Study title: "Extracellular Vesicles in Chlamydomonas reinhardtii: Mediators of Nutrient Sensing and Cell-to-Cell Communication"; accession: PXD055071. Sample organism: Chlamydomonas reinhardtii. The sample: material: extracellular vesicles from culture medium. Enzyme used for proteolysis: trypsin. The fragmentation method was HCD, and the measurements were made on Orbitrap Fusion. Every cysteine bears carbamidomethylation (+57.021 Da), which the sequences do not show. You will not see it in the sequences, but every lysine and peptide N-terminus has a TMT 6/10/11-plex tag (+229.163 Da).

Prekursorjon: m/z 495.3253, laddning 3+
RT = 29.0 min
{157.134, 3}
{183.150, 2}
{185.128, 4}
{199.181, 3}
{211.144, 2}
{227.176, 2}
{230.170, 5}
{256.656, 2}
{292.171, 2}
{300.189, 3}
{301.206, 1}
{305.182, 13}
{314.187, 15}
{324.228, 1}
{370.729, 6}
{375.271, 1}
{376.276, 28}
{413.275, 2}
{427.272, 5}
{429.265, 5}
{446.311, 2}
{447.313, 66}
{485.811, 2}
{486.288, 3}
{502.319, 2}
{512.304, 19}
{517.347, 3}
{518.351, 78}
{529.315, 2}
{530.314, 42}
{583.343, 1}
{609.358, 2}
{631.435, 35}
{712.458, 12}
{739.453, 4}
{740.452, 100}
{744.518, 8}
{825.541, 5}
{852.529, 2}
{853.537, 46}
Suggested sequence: AGATPLLLAAK
Certainty: 99%
Modified residues: only the fixed ones | Formula: C63[13C]8H124N14[15N]2O17 | Calculated monoisotopic mass: 1482.9539 Da | Precursor mass error: +0.1 ppm | Explained intensity: 88% | Bonds covered: 8 of 10 | From protein: Uncharacterized protein (CHLRE_17g746697v5, A0A2K3CS38) | Position in protein: 230-240 | Organism: Chlamydomonas reinhardtii | Observed mass: 1482.954 Da
Fragment ions:
- internal-LA-CO, 157.13
- internal-PL-CO, 183.15
- internal-LA, 185.13
- internal-LL-CO, 199.18
- internal-PL, 211.14
- internal-LL, 227.18
- tag ion, 230.17
- b1, 301.21
- internal-PLL, 324.23
- y1, 376.28
- b3, 429.27
- y2, 447.31
- a4, 502.32
- b4-H2O, 512.30
- y3, 518.35
- b4, 530.31
- b5-H2O, 609.36
- y4, 631.44
- a6, 712.46
- b6, 740.45
- y5, 744.52
- a7, 825.54
- b7, 853.54